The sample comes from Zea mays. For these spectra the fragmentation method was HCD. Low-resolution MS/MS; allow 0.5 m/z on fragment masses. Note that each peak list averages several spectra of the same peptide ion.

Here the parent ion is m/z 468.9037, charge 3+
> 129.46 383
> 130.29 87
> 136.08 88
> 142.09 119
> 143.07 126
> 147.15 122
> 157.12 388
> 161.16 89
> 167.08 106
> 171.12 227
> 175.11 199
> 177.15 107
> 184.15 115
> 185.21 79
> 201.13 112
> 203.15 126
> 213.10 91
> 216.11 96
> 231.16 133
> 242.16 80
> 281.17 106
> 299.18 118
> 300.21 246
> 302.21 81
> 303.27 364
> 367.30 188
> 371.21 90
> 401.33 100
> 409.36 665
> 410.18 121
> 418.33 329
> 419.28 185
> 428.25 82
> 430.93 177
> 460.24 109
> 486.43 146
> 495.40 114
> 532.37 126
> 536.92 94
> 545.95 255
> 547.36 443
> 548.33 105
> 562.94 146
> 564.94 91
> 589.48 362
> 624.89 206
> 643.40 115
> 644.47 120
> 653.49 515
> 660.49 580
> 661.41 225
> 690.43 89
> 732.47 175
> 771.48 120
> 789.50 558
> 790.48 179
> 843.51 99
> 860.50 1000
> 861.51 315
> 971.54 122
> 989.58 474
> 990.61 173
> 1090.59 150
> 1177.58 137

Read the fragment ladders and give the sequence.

Precursor at m/z 468.9037 and 3+, hence neutral mass 1403.689 Da.

y ladder from the C-terminus, baseline water + proton = 19.018:
y1 147.15: +128.13 = K/Q
y2 303.27: +156.12 = R
y3 418.33: +115.06 = D
y4 547.36: +129.03 = E
y5 660.49: +113.13 = L/I
y6 789.50: +129.01 = E
y7 860.50: +71.00 = A
y8 989.58: +129.08 = E
y9 1090.59: +101.01 = T
y10 1177.58: +86.99 = S
From the final y ion to the full peptide (MH+): 227.12 = possibly A + R, or K/Q + V, or L/I + N

These singly charged ions give only part of the sequence: <227.12>STEAELEDR(K/Q). L is written for L/I.

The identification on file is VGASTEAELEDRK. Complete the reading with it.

227.12: VGA, 227.127 by calculation
The peptide's calculated mass is 1403.689 Da.

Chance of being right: 99%
Ion assignments: 147.15 is y1; 157.12 is b2; 303.27 is y2; 401.33 is y3-NH3; 418.33 is y3; 430.93 is y7++; 495.40 is y8++; 545.95 is y9++; 547.36 is y4; 548.33 is y4 isotope; 589.48 is y10++; 624.89 is y11++; 643.40 is y5-NH3; 653.49 is y12++; 660.49 is y5; 661.41 is y5 isotope; 771.48 is y6-H2O; 789.50 is y6; 790.48 is y6 isotope; 843.51 is y7-NH3; 860.50 is y7; 861.51 is y7 isotope; 971.54 is y8-H2O; 989.58 is y8; 990.61 is y8 isotope; 1090.59 is y9; 1177.58 is y10